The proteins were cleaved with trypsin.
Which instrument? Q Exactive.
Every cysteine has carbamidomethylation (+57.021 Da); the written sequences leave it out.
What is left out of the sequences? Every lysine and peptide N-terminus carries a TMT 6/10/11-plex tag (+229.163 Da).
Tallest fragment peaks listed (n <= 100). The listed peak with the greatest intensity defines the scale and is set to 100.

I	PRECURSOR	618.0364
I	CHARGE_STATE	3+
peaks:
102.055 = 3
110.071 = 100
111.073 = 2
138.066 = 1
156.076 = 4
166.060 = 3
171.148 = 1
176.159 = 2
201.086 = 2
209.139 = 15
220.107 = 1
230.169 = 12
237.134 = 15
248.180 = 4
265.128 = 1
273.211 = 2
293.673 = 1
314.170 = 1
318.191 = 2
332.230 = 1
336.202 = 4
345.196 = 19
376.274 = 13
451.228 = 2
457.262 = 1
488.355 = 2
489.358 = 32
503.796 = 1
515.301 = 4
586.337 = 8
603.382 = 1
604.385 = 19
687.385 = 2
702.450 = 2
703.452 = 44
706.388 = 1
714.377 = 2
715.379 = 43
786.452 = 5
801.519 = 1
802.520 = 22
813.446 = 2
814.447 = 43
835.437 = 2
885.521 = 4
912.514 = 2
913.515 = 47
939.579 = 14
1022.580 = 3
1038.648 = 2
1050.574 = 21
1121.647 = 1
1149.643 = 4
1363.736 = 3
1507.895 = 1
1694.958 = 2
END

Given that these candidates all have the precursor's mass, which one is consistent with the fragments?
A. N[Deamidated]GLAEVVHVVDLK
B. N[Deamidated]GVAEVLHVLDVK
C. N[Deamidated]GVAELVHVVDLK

A, namely N[Deamidated]GLAEVVHVVDLK. b and y ions with a match: 17 for A, 9 for B and 14 for C.

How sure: secure
Assignments:
m/z 110.071: immonium H
m/z 913.515: b7
m/z 703.452: y4
m/z 814.447: b6
m/z 715.379: b5
m/z 489.358: y2
m/z 802.520: y5
m/z 1050.574: b8
m/z 604.385: y3
m/z 345.196: b1
m/z 209.139: int. VH-28
m/z 237.134: int. VH
m/z 939.579: y6
m/z 376.274: y1
m/z 230.169: whole tag
m/z 586.337: b4
m/z 786.452: a6
m/z 885.521: a7
m/z 1149.643: b9
m/z 515.301: b3
m/z 336.202: int. VVH
m/z 102.055: immonium E
m/z 1022.580: a8
m/z 1363.736: b11
m/z 1038.648: y7
m/z 687.385: a5
m/z 451.228: int. HVVD
m/z 111.073: immonium H isotope
m/z 201.086: int. AE
m/z 1507.895: y12
m/z 1121.647: a9
m/z 314.170: int. LAE